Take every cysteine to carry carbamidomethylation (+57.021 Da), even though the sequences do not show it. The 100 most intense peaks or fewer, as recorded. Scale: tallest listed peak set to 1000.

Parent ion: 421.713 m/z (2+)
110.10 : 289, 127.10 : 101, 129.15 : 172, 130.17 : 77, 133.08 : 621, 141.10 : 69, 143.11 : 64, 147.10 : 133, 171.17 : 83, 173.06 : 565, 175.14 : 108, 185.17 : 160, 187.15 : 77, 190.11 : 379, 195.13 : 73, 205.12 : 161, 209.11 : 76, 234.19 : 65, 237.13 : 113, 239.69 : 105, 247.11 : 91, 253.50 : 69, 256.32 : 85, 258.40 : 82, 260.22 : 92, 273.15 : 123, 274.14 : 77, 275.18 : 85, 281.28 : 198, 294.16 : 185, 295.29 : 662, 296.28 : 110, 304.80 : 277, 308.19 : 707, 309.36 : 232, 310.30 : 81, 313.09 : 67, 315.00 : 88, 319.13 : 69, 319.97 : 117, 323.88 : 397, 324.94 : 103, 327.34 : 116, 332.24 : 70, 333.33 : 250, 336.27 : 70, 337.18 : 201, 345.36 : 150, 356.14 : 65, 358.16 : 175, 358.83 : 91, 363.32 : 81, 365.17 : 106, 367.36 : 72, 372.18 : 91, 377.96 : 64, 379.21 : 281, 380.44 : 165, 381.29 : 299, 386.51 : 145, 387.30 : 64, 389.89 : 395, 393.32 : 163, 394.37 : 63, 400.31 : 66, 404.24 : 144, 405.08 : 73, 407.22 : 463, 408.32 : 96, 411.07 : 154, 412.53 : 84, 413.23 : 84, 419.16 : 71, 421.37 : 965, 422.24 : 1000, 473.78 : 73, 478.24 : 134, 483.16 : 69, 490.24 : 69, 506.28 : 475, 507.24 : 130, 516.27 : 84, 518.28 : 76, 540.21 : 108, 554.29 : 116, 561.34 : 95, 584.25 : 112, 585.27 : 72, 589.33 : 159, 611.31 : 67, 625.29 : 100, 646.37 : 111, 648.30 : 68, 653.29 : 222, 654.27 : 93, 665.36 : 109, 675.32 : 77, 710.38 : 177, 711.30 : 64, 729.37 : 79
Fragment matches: y1 +N at 133.08; y2 +G at 190.11; y3 +M(+15.99) at 337.18; y7 at 729.37; b2 +LG at 171.17; b3 +H at 308.19; b4 +V at 407.22; b5 +V at 506.28; b6 +M(+15.99) at 653.29; b7 +G at 710.38; y3-H2O at 319.13; a2 at 143.11; Imm-H at 110.10; b4 isotope at 408.32; b5 isotope at 507.24; b6 isotope at 654.27
Best candidate: LGHVVM(+15.99)GN (prob. 0.99)
Modifications: oxidation on M6
Formula: C35H59N11O11S
Matched intensity: 25%
Backbone bonds with an ion: 7 of 7
Organism: Mus musculus
Precursor neutral mass: 841.411 Da
Specificity: one end was not made by the enzyme
Residues the ladder does not order: none

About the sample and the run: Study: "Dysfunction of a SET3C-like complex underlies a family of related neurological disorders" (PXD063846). In terms of species, the sample is from Mus musculus. Protease for the digest: trypsin. Acquired with HCD fragmentation. Fragment m/z values are accurate only to about 0.5.